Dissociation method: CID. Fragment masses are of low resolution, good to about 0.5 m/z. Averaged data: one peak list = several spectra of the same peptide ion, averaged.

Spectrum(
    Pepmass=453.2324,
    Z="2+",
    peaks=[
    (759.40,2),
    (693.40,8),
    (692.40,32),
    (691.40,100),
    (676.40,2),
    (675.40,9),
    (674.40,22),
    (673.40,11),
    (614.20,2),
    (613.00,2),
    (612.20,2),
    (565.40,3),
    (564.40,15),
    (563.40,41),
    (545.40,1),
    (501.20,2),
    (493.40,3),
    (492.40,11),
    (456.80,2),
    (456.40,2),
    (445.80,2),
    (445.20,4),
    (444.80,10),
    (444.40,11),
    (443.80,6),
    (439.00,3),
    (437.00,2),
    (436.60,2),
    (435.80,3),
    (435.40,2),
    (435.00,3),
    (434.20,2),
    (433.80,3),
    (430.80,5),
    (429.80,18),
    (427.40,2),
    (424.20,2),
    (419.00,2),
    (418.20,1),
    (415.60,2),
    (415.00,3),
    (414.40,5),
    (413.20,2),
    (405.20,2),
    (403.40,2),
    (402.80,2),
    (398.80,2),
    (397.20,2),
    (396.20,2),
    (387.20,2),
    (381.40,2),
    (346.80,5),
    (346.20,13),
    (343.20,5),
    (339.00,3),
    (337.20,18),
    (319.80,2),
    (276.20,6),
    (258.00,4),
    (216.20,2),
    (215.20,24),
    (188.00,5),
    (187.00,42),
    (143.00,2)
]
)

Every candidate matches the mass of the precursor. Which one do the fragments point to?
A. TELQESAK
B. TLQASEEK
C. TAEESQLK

It is B, TLQASEEK.

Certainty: firm
Assignments:
a2+ 187.00
b2+ 215.20
y2+ 276.20
y6-H2O++ 337.20
b3+ 343.20
y6++ 346.20
b4-H2O+ 396.20
y3+ 405.20
b4+ 414.40
precursor-H2O++ 444.40
y4+ 492.40
y4+ isotope 493.40
y5+ 563.40
y5+ isotope 564.40
y6-H2O+ 673.40
y6-NH3+ 674.40
y6-NH3+ isotope 675.40
y6+ 691.40
y6+ isotope 692.40
b7+ 759.40